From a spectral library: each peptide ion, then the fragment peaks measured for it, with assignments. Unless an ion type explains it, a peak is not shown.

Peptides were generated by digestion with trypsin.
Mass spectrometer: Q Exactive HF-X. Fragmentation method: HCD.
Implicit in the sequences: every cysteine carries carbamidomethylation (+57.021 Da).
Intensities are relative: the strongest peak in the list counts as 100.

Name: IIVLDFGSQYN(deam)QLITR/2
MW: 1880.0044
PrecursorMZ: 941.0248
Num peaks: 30
120.083 13 imm F
175.122 12 y1
185.168 10 internal-IV-CO
199.183 54 a2
201.126 6 internal-LD-CO
213.163 13 internal-IV
227.179 100 b2
229.122 19 internal-LD
276.171 28 y2
326.248 60 b3
328.192 21 internal-VLD
376.192 9 internal-LDF
389.256 15 y3
411.338 4 a4
439.336 5 b4
441.277 6 internal-IVLD
475.261 6 internal-VLDF
502.341 18 y4
554.365 11 b5
630.403 51 y5
745.432 32 y6
908.497 30 y7
1036.559 12 y8
1123.592 17 y9
1180.612 41 y10
1327.685 26 y11
1379.698 12 b12
1442.711 30 y12
1555.797 15 y13
1654.857 9 y14
Confidence in the match: 0.98

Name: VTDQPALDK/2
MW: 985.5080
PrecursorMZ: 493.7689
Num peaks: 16
101.073 12 imm Q
129.104 40 y1-H2O
130.089 25 y1-NH3
147.115 46 y1
173.131 79 a2
183.116 8 b2-H2O
201.126 51 b2
262.144 17 y2
375.230 12 y3
397.215 24 internal-PALD
543.322 100 y5
653.370 11 y6-H2O
654.357 28 y6-NH3
671.384 16 y6
786.411 70 y7
887.459 55 y8
Confidence in the match: 0.99

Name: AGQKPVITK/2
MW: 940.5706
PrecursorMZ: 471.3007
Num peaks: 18
101.073 31 a2
129.068 15 b2
129.104 100 y1-H2O
130.088 20 y1-NH3
147.115 35 y1
230.153 7 y2-H2O
248.164 38 y2
257.129 17 b3
361.253 12 y3
398.264 10 y7-H2O^2
398.758 7 y7-NH3^2
435.783 23 y8^2
539.363 7 y5-H2O
557.376 40 y5
581.349 15 b6
685.474 15 y6
694.438 20 b7
795.482 7 b8
Confidence in the match: 0.99